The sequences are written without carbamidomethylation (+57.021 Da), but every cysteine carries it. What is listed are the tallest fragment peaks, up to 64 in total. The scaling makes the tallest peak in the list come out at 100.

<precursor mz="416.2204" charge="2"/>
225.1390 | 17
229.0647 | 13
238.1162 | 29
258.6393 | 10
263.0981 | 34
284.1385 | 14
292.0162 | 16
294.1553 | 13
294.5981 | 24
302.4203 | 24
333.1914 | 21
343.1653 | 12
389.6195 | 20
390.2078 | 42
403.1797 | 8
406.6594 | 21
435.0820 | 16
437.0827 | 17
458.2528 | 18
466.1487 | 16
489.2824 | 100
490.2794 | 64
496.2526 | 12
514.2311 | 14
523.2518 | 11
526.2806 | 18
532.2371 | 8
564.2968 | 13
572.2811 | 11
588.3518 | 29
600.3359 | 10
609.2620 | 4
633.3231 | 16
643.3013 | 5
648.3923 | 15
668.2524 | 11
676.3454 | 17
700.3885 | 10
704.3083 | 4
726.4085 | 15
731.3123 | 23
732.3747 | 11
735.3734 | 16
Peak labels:
489.2824 y4
390.2078 y3
588.3518 y5
333.1914 y2
343.1653 b3
Peptide call: DQVVGWK - probable
Chemical formula: C38H58N10O11; Calculated monoisotopic mass: 830.4287 Da; Bonds covered: 4 of 6; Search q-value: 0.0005

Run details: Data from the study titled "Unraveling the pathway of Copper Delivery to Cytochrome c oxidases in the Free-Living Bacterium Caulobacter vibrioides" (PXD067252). Material from Caulobacter vibrioides NA1000 was analysed. Protease: trypsin. These spectra were measured on timsTOF Pro.